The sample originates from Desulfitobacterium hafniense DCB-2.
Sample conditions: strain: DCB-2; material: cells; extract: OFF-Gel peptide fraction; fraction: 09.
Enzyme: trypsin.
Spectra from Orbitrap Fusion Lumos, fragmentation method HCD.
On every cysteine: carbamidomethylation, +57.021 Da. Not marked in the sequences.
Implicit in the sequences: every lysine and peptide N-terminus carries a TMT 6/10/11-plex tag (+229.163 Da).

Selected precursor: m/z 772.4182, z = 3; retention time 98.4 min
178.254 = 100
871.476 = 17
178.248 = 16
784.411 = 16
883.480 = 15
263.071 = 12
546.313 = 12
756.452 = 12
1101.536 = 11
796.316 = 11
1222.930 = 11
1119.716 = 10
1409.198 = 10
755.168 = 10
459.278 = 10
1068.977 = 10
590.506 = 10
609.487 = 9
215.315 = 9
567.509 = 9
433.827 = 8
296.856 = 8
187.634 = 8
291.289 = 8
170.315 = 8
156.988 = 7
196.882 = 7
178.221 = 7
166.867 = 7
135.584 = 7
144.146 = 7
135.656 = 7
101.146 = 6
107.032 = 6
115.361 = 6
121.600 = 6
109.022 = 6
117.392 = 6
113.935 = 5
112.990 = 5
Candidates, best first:
* TQSPIDM(+15.99)LTTVVIGNSHTR, good, 90%
Theoretical neutral mass: 2314.2154 Da
Matched intensity: 18%
Bonds covered: 6 of 18
Species: Desulfitobacterium hafniense
Specificity: one end was not made by the enzyme
Order not shown by the fragments: T1-Q2, P4-I5, M7-V11, I13-R19
Fragment matches: b_2 at 459.278 | b_3 at 546.313 | b_5 at 756.452 | y_7 at 784.411 | b_6 at 871.476 | y_8 at 883.480